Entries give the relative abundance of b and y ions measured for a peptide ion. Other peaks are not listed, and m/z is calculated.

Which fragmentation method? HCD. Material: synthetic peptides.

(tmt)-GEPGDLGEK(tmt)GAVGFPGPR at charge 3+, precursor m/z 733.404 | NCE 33
• 175.119 = 3 = y1
• 272.172 = 2 = y2
• 287.192 = 5 = b1
• 416.234 = 43 = b2
• 426.246 = 11 = y4
• 513.287 = 1 = b3
• 570.308 = 2 = b4
• 573.314 = 2 = y5
• 607.864 = 21 = y10²⁺
• 630.336 = 5 = y6
• 671.374 = 13 = b9²⁺
• 672.385 = 6 = y11²⁺
• 685.335 = 52 = b5
• 699.885 = 5 = b10²⁺
• 700.896 = 9 = y12²⁺
• 729.404 = 4 = y7
• 735.404 = 12 = b11²⁺
• 757.438 = 100 = y13²⁺
• 784.938 = 11 = b12²⁺
• 798.419 = 3 = b6
• 800.441 = 2 = y8
• 813.449 = 12 = b13²⁺
• 814.952 = 3 = y14²⁺
• 843.462 = 1 = y15²⁺
• 855.441 = 1 = b7
• 857.463 = 6 = y9
• 886.983 = 26 = b14²⁺
• 891.989 = 35 = y16²⁺
• 956.510 = 2 = y17²⁺
• 984.484 = 4 = b8

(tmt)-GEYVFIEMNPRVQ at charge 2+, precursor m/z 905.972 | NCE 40
• 147.076 = 15 = y1
• 246.145 = 20 = y2
• 287.192 = 32 = b1
• 416.234 = 96 = b2
• 499.299 = 51 = y4
• 579.298 = 95 = b3
• 678.366 = 100 = b4
• 744.382 = 36 = y6
• 783.403 = 16 = b11²⁺
• 825.434 = 99 = b5
• 938.518 = 35 = b6
• 986.509 = 14 = y8
• 1067.561 = 42 = b7
• 1133.577 = 31 = y9
• 1395.709 = 13 = y11

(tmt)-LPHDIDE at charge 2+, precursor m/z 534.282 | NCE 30
• 148.060 = 3 = y1
• 263.087 = 9 = y2
• 343.254 = 7 = b1
• 346.700 = 100 = b4²⁺
• 376.171 = 2 = y3
• 403.242 = 32 = b5²⁺
• 440.307 = 2 = b2
• 460.756 = 66 = b6²⁺
• 491.198 = 1 = y4
• 577.366 = 9 = b3
• 692.393 = 11 = b4
• 725.310 = 2 = y6
• 805.477 = 2 = b5

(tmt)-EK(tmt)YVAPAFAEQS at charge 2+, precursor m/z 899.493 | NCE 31
• 106.050 = 3 = y1
• 234.108 = 27 = y2
• 359.213 = 13 = b1
• 363.151 = 6 = y3
• 434.188 = 3 = y4
• 573.850 = 16 = b6²⁺
• 581.257 = 5 = y5
• 609.368 = 100 = b7²⁺
• 682.903 = 92 = b8²⁺
• 716.471 = 12 = b2
• 718.421 = 82 = b9²⁺
• 749.346 = 21 = y7
• 782.942 = 84 = b10²⁺
• 820.384 = 5 = y8
• 846.972 = 33 = b11²⁺
• 879.534 = 17 = b3
• 978.602 = 34 = b4
• 1049.640 = 59 = b5
• 1217.729 = 10 = b7
• 1364.798 = 6 = b8
• 1435.835 = 5 = b9
• 1564.878 = 4 = b10

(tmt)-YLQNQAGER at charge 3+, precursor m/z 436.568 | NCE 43
• 175.119 = 89 = y1
• 304.162 = 6 = y2
• 361.183 = 47 = y3
• 432.220 = 51 = y4
• 506.318 = 100 = b2
• 560.279 = 17 = y5
• 634.376 = 12 = b3
• 674.322 = 38 = y6
• 802.380 = 7 = y7

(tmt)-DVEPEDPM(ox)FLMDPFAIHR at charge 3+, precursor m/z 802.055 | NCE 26
• 175.119 = 8 = y1
• 312.178 = 13 = y2
• 345.197 = 2 = b1
• 370.714 = 30 = y6²⁺
• 425.262 = 7 = y3
• 428.227 = 4 = y7²⁺
• 444.266 = 3 = b2
• 493.747 = 2 = y8²⁺
• 496.299 = 5 = y4
• 550.289 = 3 = y9²⁺
• 573.308 = 27 = b3
• 623.824 = 3 = y10²⁺
• 643.367 = 3 = y5
• 740.420 = 55 = y6
• 745.868 = 41 = y12²⁺
• 799.404 = 14 = b5
• 855.447 = 25 = y7
• 914.430 = 100 = b6
• 916.429 = 11 = y15²⁺
• 986.488 = 42 = y8
• 1099.572 = 15 = y9
• 1115.524 = 2 = b17²⁺
• 1158.519 = 13 = b8
• 1246.640 = 11 = y10
• 1305.587 = 3 = b9
• 1418.671 = 2 = b10
• 1664.739 = 3 = b12

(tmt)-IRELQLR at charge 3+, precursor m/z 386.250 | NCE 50
• 175.119 = 100 = y1
• 250.181 = 28 = b2²⁺
• 288.203 = 19 = y2
• 314.703 = 13 = b3²⁺
• 343.254 = 36 = b1
• 371.245 = 8 = b4²⁺
• 416.262 = 15 = y3
• 529.346 = 11 = y4
• 628.398 = 2 = b3
• 658.388 = 7 = y5

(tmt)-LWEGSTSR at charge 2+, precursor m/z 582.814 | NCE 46
• 175.119 = 100 = y1
• 262.151 = 19 = y2
• 343.254 = 89 = b1
• 363.199 = 6 = y3
• 450.231 = 7 = y4
• 507.252 = 52 = y5
• 529.334 = 46 = b2
• 636.295 = 15 = y6
• 658.376 = 36 = b3
• 715.398 = 34 = b4
• 802.430 = 15 = b5
• 822.374 = 22 = y7

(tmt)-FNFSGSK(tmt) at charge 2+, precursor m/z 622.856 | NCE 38
• 376.276 = 58 = y1
• 377.239 = 87 = b1
• 463.308 = 42 = y2
• 491.282 = 89 = b2
• 520.329 = 81 = y3
• 607.361 = 100 = y4
• 638.350 = 48 = b3
• 725.382 = 37 = b4
• 754.430 = 52 = y5
• 782.403 = 17 = b5
• 868.473 = 71 = y6

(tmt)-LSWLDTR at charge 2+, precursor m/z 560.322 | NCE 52
• 175.119 = 46 = y1
• 276.167 = 100 = y2
• 343.254 = 24 = b1
• 391.194 = 1 = y3
• 430.286 = 32 = b2
• 616.366 = 6 = b3
• 844.477 = 1 = b5

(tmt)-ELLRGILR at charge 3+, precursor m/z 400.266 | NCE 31
• 175.119 = 66 = y1
• 201.147 = 1 = y3²⁺
• 288.203 = 22 = y2
• 307.708 = 6 = y5²⁺
• 359.213 = 47 = b1
• 364.250 = 6 = y6²⁺
• 371.245 = 29 = b4²⁺
• 399.755 = 18 = b5²⁺
• 401.287 = 10 = y3
• 420.793 = 45 = y7²⁺
• 456.297 = 56 = b6²⁺
• 458.309 = 90 = y4
• 472.297 = 100 = b2
• 512.839 = 58 = b7²⁺
• 585.381 = 27 = b3
• 840.578 = 2 = y7
• 911.588 = 4 = b6

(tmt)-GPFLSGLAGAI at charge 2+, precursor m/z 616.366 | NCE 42
• 132.102 = 22 = y1
• 203.139 = 10 = y2
• 260.160 = 2 = y3
• 287.192 = 10 = b1
• 384.244 = 3 = b2
• 531.313 = 55 = b3
• 644.397 = 24 = b4
• 731.429 = 17 = b5
• 788.450 = 100 = b6
• 901.534 = 14 = b7
• 972.572 = 4 = b8
• 1029.593 = 3 = b9